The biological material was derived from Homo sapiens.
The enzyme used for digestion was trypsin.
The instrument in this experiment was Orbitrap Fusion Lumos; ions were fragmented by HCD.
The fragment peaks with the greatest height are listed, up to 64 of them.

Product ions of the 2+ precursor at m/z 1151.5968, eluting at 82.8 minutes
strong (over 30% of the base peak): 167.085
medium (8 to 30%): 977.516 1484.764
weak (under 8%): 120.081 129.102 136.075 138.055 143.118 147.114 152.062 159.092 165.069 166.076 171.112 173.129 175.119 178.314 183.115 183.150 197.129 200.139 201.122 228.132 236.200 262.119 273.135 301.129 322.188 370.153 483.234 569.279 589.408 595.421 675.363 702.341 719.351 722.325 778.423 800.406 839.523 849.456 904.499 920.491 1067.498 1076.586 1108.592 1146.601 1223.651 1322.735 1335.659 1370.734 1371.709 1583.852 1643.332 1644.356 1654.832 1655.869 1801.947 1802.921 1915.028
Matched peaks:
175.119 → y1
322.188 → y2
778.423 → y7
849.456 → y8
920.491 → y9
977.516 → y10
1076.586 → y11
1223.651 → y12
1370.734 → y13
1484.764 → y14
1583.852 → y15
1801.947 → y17
1915.028 → y18
301.129 → b2
719.351 → b6
370.153 → b3-H2O
483.234 → b4-H2O
800.406 → b7-H2O
273.135 → a2
228.132 → internal-VGA
120.081 → Imm-F
159.092 → Imm-W
Candidates:
1) NWSLFAVNFFVGAAGASQLFR	fairly confident
Mods: none
Theoretical neutral mass: 2301.1695 Da
Error: +4.2 ppm
Share of listed intensity explained: 33%
Bonds covered: 14 of 20
Organism: Homo sapiens
Measured neutral mass: 2301.179 Da
Residues the ladder does not order: N1-W2, F5-A6, G15-L19